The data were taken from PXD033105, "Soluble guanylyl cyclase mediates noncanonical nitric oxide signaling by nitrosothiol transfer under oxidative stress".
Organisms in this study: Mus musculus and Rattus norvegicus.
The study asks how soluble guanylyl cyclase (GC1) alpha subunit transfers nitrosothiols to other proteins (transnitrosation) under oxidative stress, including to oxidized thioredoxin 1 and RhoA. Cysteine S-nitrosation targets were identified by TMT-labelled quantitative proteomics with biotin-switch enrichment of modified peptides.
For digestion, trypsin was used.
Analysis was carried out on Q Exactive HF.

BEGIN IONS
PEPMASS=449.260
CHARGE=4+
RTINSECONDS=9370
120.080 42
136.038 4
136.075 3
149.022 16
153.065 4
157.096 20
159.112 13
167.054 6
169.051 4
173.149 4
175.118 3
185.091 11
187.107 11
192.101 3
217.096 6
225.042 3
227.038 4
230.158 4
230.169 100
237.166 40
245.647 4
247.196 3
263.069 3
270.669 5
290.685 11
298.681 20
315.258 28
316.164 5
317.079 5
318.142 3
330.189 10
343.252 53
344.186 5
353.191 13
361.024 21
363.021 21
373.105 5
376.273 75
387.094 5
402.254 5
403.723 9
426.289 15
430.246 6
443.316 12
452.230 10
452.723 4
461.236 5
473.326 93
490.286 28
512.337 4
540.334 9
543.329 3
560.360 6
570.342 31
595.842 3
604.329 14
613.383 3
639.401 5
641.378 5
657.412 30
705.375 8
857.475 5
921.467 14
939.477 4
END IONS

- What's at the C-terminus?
  Lysine (K).

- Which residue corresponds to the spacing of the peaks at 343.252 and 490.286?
  Delta = 147.034; match: methionine (M) with oxidation (residue mass 147.035).

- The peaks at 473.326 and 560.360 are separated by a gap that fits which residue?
  The observed gap, 87.034, agrees with the residue mass of serine (S), 87.032.

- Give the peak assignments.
  F immonium 120.080
internal PS-CO 157.096
internal SV-CO 159.112
internal PS 185.091
internal SV 187.107
intact tag 230.169
y2²⁺ 237.166
a1 315.258
b1 343.252
y1 376.273
b2-CH4SO 426.289
y2 473.326
b2 490.286
b3-CH4SO 540.334
y3-NH3 543.329
y3 560.360
b3 604.329
y4-H2O 639.401
b4-CH4SO 641.378
y4 657.412
b4 705.375
b6-H2O 921.467
b6 939.477

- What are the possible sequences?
  [TMT6plex]-IM[Oxidation]NTFSVVPSPK[TMT6plex]
Conf.: 0.99

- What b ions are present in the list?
  b1, b2, b3, b4 and b6.

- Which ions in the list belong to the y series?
  y1, y2, y3 and y4.

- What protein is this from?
  Tubulin beta-3 chain (Tubb3, Q9ERD7, Mus musculus), residues 163 to 174 (other genes whose proteins hold it: 5).

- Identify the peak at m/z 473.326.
  The peak at m/z 473.326 is y2: the last 2 residues (PK), charge 1+.